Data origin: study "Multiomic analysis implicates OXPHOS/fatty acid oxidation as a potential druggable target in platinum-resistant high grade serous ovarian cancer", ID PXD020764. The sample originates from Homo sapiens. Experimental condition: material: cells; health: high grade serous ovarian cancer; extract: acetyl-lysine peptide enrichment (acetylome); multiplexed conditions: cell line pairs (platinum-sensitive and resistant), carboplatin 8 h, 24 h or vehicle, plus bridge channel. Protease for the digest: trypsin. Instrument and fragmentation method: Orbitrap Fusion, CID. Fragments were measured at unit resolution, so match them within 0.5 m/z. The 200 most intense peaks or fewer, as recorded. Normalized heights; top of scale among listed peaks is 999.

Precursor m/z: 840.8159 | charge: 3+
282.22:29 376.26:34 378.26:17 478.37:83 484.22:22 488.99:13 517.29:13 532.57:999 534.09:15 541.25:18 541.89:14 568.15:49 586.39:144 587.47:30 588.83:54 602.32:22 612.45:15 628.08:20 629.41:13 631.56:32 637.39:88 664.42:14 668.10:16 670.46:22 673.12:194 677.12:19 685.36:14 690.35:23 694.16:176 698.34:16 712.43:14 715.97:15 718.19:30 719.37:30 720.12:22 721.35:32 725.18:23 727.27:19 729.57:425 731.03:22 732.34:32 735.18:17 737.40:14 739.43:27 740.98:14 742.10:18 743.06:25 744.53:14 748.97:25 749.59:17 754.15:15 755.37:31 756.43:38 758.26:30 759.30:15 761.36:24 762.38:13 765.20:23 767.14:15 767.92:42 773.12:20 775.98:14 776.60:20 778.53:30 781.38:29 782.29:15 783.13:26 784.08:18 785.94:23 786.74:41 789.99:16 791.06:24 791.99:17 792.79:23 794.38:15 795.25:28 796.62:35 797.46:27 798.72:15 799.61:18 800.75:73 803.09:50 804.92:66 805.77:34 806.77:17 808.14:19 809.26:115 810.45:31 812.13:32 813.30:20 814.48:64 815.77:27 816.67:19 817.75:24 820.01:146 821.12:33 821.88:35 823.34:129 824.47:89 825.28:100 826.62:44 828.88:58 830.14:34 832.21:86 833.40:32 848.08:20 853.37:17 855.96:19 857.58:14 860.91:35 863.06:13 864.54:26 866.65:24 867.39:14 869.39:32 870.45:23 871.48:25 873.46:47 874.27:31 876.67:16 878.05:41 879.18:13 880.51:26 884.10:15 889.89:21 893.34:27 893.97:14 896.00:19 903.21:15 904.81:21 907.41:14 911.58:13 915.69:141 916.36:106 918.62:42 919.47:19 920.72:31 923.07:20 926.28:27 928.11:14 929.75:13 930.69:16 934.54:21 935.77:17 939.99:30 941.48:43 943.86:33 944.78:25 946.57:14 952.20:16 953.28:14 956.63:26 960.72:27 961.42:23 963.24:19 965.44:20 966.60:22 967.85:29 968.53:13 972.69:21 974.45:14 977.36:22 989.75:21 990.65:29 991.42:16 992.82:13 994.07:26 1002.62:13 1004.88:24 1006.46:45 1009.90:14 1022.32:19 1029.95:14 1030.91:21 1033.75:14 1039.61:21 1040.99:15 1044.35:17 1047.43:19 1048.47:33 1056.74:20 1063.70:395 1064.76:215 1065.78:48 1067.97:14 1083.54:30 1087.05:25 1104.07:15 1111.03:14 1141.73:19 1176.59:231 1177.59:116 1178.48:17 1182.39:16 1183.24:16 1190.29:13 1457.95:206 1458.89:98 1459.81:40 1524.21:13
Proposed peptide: [TMT6plex]-SSIAGSEDAEPLAPPIK[Acetyl]PIK[TMT6plex], very strong, 99%
Elemental formula: C108[13C]8H192N24[15N]2O35 | Calculated mass: 2519.4253 Da | Mass error: +0.2 ppm | Explained intensity: 39% | Bond coverage: 7 of 19 | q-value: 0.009 | Neutral mass: 2519.426 Da | Residues whose order the peaks leave open: S1-S6, E7-E10, P15-K17, P18-K20
Matched peaks: {"532.57": "y7++", "729.57": "b13++", "1063.70": "y7+", "1176.59": "b10+", "1064.76": "y7+ isotope", "1457.95": "b13+", "673.12": "y10++", "694.16": "b12++", "586.39": "y3+", "1177.59": "b10+ isotope", "1458.89": "b13+ isotope", "637.39": "b11++", "732.34": "b6+", "587.47": "y3+ isotope", "966.60": "y6+"}